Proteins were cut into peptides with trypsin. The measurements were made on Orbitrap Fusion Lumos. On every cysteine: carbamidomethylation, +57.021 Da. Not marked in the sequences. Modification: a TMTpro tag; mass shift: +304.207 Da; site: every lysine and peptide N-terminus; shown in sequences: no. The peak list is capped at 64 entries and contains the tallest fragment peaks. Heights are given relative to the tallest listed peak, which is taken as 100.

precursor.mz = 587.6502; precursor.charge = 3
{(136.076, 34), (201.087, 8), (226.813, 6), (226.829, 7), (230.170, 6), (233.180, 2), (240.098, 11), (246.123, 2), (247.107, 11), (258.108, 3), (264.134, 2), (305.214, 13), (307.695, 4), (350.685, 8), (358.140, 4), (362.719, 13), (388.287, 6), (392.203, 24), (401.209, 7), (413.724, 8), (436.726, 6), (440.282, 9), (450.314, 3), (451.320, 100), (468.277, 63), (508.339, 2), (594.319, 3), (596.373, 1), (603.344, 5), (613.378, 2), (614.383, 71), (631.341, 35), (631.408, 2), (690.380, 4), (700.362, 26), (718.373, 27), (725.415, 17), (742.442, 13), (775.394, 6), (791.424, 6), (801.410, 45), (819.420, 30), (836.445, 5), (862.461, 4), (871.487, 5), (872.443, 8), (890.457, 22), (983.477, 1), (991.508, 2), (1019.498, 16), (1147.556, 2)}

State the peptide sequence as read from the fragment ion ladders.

Given a precursor m/z of 587.6502 and a charge of 3+, the neutral mass equals 1759.929 Da.

The y-ion series, read from the C-terminus, with a start of 19.018 (water plus a proton):
y1 451.320: +432.302 = K(+304.21)
y2 614.383: +163.063 = Y
y3 742.442: +128.059 = Q
y4 871.487: +129.045 = E
What remains between the final y ion and the whole peptide (MH+)? 889.45 = residues not identified by this step

Reading the b ions from the N-terminus, with a proton (1.007) as the start:
b1 468.277: +467.270 = Y with the terminal +304.21
b2 631.341: +163.064 = Y
b3 718.373: +87.032 = S
b4 819.420: +101.047 = T
b5 890.457: +71.037 = A
b6 1019.498: +129.041 = E
b7 1147.556: +128.058 = Q
(MH+ - H2O) less the final b ion: 595.37 = a mass that would fit K(+304.21) + Y

The sequence assigned to this spectrum is YYSTAEQYK, and its computed mass is 1759.928 Da.

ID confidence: secure, 99%
Fragment matches: immonium Y 136.076 | int(AE) 201.087 | int(EQ-18) 240.098 | int(EQ) 258.108 | cleaved tag 305.214 | y2(2+) 307.695 | a1 440.282 | y1 451.320 | b1 468.277 | y2-18 596.373 | a2 603.344 | y2 614.383 | b2 631.341 | a3 690.380 | b3-18 700.362 | b3 718.373 | y3-17 725.415 | y3 742.442 | a4 791.424 | b4-18 801.410 | b4 819.420 | a5 862.461 | y4 871.487 | b5-18 872.443 | b5 890.457 | a6 991.508 | b6 1019.498 | b7 1147.556